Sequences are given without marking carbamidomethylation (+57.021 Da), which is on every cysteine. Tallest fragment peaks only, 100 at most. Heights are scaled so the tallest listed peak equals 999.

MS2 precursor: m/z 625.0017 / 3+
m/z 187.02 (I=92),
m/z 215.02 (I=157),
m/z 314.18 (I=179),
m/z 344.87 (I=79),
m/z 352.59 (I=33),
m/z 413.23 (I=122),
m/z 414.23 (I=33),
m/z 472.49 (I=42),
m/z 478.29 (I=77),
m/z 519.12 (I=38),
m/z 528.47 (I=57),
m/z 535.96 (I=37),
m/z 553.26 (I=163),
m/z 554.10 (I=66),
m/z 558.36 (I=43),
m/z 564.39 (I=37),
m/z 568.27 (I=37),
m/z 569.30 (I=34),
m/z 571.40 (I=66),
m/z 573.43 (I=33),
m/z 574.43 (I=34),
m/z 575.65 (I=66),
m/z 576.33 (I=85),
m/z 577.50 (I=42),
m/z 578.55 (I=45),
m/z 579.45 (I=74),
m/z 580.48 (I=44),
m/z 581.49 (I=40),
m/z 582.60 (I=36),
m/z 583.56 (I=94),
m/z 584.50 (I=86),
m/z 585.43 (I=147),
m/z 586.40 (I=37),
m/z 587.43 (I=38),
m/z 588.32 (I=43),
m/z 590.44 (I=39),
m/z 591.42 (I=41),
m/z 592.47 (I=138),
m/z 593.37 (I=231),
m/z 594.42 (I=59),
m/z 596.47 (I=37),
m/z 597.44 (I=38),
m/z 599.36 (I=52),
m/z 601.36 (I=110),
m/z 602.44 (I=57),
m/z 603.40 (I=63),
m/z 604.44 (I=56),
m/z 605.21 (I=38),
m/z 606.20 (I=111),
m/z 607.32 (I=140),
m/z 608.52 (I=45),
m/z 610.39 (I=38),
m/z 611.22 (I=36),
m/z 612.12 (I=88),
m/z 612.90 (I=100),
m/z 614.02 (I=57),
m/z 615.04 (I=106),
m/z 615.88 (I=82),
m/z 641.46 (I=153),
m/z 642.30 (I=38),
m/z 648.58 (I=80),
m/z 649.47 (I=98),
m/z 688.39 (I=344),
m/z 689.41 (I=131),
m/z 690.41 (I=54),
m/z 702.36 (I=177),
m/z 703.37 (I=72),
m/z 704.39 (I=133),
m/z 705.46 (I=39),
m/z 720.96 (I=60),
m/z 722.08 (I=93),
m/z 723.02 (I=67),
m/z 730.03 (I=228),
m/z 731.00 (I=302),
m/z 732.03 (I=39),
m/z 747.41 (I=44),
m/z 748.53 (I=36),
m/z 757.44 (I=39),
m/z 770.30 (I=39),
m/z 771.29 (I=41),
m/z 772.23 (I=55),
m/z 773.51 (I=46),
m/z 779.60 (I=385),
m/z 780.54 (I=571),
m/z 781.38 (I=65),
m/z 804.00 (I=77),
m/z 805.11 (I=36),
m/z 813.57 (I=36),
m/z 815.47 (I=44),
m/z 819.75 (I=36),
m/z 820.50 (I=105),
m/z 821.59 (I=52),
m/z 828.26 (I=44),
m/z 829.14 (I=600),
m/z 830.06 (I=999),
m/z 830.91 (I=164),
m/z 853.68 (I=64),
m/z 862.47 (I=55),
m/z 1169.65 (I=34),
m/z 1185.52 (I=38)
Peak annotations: y4 = 478.29; y5 = 591.42; y6 = 688.39; y11++ = 649.47; y12++ = 731.00; y13++ = 780.54; y14++ = 830.06; b2 = 215.02; b3 = 314.18; b4 = 413.23; b5 = 576.33; b10 = 1185.52; a2 = 187.02; b4 iso1 = 414.23; b5 iso1 = 577.50
Top hit: DVVVYP[Oxidation]HM[Oxidation]VIPLFVGR 45%; alternatively DVVVYPHM[Oxidation]VIP[Oxidation]LFVGR 10%; alternatively DVVVYPH[Oxidation]M[Oxidation]VIPLFVGR 5%; alternatively DVVVYP[Oxidation]HMVIP[Oxidation]LFVGR 5%; alternatively anything else 35%

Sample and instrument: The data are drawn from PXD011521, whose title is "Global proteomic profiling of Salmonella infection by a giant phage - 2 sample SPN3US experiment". The sample was digested using trypsin. Run on LTQ Orbitrap Velos. Expect fragment mass errors of up to 0.5 m/z.